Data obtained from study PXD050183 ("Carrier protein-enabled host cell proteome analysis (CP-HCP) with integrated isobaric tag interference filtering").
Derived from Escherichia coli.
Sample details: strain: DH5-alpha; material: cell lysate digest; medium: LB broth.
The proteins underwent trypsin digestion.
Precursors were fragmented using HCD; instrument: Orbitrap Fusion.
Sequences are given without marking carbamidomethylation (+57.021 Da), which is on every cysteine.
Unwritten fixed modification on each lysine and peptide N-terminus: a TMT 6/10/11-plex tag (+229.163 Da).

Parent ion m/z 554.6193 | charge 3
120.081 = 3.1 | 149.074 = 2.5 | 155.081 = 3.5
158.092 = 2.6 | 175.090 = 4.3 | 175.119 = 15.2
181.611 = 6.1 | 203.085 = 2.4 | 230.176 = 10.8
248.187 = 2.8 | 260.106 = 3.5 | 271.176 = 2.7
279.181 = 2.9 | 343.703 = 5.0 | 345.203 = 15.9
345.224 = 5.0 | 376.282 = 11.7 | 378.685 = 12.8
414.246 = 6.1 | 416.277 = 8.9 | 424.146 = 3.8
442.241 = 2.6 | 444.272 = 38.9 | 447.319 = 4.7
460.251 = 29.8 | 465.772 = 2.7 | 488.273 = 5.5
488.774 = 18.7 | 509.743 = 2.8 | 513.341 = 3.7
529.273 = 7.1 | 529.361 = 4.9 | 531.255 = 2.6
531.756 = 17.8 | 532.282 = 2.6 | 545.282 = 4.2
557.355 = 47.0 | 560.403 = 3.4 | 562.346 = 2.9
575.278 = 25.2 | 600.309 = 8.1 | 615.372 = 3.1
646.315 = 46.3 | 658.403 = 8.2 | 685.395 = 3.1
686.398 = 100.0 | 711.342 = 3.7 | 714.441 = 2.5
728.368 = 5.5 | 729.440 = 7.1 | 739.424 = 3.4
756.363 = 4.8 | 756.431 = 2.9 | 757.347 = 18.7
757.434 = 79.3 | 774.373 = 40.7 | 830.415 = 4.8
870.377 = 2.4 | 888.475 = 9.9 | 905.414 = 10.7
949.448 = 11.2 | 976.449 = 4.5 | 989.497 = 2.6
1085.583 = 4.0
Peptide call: DVLEAMQADS(fo)GIR
ID confidence: 0.90
Theoretical neutral mass: 1660.8293 Da | Precursor mass error: +4.1 ppm | Matched intensity: 57% | Backbone bonds with an ion: 8 of 12 | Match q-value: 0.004 | Organism: Escherichia coli | Stretches of unproven order: D1-E4, G11-I12
Interpreted peaks:
  158.092 y1-17
  175.090 int(AM-28)
  175.119 y1
  203.085 int(AM)
  260.106 int(MQ)
  271.176 y2-17
  345.224 y3
  378.685 y7-18^2+
  442.241 y4-18
  460.251 y4
  575.278 y5
  646.315 y6
  686.398 b4
  739.424 b5-18
  756.363 y7-18
  757.347 y7-17
  757.434 b5
  774.373 y7
  888.475 b6
  905.414 y8
  976.449 y9